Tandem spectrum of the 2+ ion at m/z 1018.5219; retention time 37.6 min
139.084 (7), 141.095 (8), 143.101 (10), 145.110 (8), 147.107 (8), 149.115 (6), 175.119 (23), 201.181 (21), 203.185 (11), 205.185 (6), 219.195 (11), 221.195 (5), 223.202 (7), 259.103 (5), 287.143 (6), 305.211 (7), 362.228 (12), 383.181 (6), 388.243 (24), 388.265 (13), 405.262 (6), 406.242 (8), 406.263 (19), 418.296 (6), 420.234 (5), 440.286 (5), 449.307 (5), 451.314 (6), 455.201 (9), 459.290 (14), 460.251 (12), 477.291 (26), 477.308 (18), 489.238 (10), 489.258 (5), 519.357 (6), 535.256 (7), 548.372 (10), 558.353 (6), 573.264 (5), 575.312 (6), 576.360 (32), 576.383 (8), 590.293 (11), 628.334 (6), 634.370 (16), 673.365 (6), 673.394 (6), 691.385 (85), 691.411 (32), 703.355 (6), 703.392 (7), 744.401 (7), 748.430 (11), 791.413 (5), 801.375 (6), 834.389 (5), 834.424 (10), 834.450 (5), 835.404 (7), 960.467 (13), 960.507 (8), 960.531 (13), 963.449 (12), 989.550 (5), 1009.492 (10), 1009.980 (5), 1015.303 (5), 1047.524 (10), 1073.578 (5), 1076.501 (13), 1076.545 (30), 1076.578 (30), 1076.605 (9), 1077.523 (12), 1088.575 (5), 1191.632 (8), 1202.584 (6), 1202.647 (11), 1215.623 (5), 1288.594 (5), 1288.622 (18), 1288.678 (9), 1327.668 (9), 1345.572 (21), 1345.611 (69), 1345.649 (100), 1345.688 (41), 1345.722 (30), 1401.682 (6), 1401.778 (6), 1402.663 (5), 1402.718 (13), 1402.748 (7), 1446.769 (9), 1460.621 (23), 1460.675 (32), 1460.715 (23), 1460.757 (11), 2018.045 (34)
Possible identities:
- [+304.2054]-TAVDGPDLEMLTGQER [99%]
Mods: an iTRAQ 8-plex tag on the N-terminus | Molecular formula: C78[13C]7H142N23[15N]O31S | Theoretical neutral mass: 2035.0199 Da | Mass error: +4.6 ppm | Explained intensity: 36% | Bond coverage: 11 of 15 | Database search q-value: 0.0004 | Protein: peptidylprolyl isomerase (FKBP8, A0ABI8AP23) | Residues: 305-320 | Taxon: Felis catus
Marked peaks:
mz,ion
175.119,y1
305.211,cleaved tag
406.263,b1
449.307,a2
459.290,b2-H2O
477.291,b2
489.238,y4
548.372,a3
558.353,b3-H2O
573.264,y5-NH3
576.360,b3
590.293,y5
673.394,b4-H2O
691.385,b4
834.424,y7
960.507,b7
963.449,y8
1009.492,precursor-H2O++
1073.578,b8
1076.545,y9
1288.622,y11
1345.649,y12
1446.769,b11
1460.675,y13

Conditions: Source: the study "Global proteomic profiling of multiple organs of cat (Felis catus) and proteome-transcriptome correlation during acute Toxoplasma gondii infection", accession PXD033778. The sample was sourced from Felis catus. The sample: time: 7 days post-infection. The enzyme used for digestion was trypsin. Acquisition was done on TripleTOF 5600.